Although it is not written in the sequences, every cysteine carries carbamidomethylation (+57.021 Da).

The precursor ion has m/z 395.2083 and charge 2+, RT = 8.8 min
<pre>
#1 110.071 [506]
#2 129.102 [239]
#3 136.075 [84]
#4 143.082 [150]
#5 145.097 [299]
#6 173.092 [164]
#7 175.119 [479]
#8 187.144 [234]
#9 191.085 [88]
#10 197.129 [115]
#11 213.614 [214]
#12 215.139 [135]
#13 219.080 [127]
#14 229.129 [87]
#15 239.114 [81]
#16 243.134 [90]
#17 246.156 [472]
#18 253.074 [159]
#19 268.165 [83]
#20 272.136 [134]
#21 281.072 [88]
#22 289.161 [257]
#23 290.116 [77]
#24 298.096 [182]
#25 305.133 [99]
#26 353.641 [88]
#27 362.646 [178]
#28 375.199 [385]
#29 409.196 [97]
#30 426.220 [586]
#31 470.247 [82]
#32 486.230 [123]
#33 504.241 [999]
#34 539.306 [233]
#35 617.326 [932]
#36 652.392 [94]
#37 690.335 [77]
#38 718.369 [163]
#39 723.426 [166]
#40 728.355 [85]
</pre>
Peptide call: ATLEEAR
Est. probability: 99%
Formula: C32H56N10O13 | Theoretical neutral mass: 788.4028 Da | Error: -1.0 ppm | Backbone bonds with an ion: 6 of 6 | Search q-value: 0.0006 | Observed mass: 788.402 Da
Annotation: 175.119 [y1], 246.156 [y2], 375.199 [y3], 504.241 [y4], 617.326 [y5], 718.369 [y6], 173.092 [b2], 229.129 [y2-17], 486.230 [y4-18], 268.165 [b3-18], 145.097 [a2], 187.144 [internal-TL-28], 197.129 [internal-TL-18], 215.139 [internal-TL], 243.134 [internal-LE]

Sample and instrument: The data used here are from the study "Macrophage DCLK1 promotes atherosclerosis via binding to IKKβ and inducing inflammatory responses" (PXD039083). Sampled organism(s): Homo sapiens. Experimental condition: strain: HEK293T; material: cell lysate immunoprecipitate; genotype: Flag-DCLK1 overexpression; extract: co-immunoprecipitation. Enzyme: trypsin. Data were collected with HCD fragmentation on Q Exactive Plus.